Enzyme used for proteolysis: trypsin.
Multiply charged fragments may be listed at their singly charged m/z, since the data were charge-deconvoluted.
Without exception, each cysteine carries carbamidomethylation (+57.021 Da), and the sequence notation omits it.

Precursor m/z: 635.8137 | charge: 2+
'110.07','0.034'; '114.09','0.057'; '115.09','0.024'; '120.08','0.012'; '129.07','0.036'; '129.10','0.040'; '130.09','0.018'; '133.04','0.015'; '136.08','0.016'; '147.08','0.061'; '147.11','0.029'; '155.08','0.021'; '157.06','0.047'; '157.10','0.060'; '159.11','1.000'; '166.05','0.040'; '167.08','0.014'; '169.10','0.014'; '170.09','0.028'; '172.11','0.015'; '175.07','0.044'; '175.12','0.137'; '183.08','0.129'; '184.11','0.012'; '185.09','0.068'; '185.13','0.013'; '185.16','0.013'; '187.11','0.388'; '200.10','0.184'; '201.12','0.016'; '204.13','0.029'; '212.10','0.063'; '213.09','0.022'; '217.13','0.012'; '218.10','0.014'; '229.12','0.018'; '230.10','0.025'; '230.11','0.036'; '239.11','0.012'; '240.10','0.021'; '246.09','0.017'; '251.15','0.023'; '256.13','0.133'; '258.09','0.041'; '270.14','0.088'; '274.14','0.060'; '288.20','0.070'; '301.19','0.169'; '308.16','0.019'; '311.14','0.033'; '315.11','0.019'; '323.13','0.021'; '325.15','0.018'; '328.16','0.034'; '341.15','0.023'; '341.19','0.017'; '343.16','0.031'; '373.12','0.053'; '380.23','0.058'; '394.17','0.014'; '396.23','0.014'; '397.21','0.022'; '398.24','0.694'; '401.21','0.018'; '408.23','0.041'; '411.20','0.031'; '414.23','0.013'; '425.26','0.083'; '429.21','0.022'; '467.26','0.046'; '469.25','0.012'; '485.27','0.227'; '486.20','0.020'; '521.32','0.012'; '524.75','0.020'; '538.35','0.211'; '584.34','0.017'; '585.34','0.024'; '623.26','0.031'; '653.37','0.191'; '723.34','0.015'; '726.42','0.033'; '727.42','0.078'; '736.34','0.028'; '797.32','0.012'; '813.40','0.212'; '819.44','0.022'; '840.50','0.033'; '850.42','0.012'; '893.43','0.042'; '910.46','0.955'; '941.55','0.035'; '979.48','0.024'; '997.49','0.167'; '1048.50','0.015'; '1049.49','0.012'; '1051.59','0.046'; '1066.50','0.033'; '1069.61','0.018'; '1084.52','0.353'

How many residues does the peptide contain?
Peptide length = 11 residues.

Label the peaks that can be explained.
110.07 = Imm-H, 133.04 = Imm-C(cam), 147.08 = int SS-CO, 157.06 = int SS-H2O, 157.10 = int SP-CO, 159.11 = a(2), 167.08 = int SP-H2O, 169.10 = b(2)-H2O, 175.07 = int SS, 175.12 = y(1), 185.09 = int SP, 187.11 = b(2), 201.12 = int DL-CO, 229.12 = int DL, 230.10 = int PC-CO, 251.15 = int LH, 256.13 = b(3)-H2O, 258.09 = int PC, 274.14 = b(3), 288.20 = y(2), 343.16 = b(4)-H2O, 373.12 = int PCD, 408.23 = y(3)-NH3, 425.26 = y(3), 486.20 = int PCDL, 521.32 = y(4)-NH3, 538.35 = y(4), 623.26 = int PCDLH, 653.37 = y(5), 736.34 = int PCDLHL, 813.40 = y(6), 893.43 = y(7)-NH3, 910.46 = y(7), 979.48 = y(8)-H2O, 997.49 = y(8), 1066.50 = y(9)-H2O, 1084.52 = y(9)

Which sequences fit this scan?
{"SVSSPCDLHLR": "very strong"}

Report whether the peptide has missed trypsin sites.
Count: 0.

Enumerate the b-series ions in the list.
b2 and b3.

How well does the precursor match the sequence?
Using the theoretical m/z of 635.8141, one obtains an error of -0.6 ppm.